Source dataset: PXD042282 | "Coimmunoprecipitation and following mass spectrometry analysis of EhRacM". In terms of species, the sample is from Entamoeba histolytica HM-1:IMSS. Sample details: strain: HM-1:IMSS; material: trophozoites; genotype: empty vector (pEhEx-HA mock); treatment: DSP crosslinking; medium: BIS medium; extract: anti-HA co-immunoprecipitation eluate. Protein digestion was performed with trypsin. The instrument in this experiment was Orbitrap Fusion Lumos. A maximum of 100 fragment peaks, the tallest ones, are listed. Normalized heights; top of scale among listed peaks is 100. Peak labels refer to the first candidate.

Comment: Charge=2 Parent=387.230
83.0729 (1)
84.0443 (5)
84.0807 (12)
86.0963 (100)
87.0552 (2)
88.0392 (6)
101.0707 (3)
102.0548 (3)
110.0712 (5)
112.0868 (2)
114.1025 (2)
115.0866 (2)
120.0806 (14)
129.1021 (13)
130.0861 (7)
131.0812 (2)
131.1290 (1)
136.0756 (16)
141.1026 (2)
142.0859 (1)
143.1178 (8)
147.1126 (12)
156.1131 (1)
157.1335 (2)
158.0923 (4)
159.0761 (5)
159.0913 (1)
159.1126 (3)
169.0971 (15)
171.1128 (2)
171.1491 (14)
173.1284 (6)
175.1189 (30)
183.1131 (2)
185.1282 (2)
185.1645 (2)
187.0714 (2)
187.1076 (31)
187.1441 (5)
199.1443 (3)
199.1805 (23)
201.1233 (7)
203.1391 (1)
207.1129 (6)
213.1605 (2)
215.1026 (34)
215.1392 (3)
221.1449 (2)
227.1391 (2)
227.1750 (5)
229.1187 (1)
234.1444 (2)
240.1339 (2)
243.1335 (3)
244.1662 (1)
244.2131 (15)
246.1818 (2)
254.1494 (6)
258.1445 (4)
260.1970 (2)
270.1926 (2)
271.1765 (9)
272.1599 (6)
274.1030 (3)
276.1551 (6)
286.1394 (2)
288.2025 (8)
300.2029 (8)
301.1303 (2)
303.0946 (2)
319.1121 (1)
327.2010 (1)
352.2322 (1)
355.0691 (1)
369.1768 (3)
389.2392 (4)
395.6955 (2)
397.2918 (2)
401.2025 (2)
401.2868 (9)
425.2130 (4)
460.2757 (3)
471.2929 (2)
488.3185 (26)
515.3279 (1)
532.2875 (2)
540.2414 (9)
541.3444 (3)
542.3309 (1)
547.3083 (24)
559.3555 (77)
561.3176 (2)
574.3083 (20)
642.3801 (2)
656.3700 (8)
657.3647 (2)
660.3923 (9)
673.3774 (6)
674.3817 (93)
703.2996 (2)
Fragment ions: 86.0963 Imm-L/I; 88.0392 Imm-D; 112.0868 Imm-R-NH3; 131.0812 int. AS-CO; 158.0923 y1-NH3; 159.0761 int. AS; 173.1284 int. SI-CO; 175.1189 y1; 183.1131 int. SI-H2O; 187.0714 int. DA; 187.1076 a2; 199.1805 int. IL-CO; 201.1233 int. SI; 215.1026 b2; 227.1750 int. IL; 254.1494 int. ASI-H2O; 258.1445 a3; 270.1926 y2-H2O; 271.1765 y2-NH3; 272.1599 int. ASI; 274.1030 int. DAS; 286.1394 b3; 288.2025 y2; 401.2868 y3; 471.2929 y4-NH3; 488.3185 y4; 541.3444 y5-H2O; 542.3309 y5-NH3; 559.3555 y5; 656.3700 y6-H2O; 674.3817 y6
Matches:
  VDASILR | 99%
Modified residues: none
Molecular formula: C33H60N10O11
Calculated mass: 772.4443 Da
Bonds covered: 6 of 6
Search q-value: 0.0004
From protein: Uncharacterized protein (EHI_182980, B1N2P1)
Measured neutral mass: 772.445 Da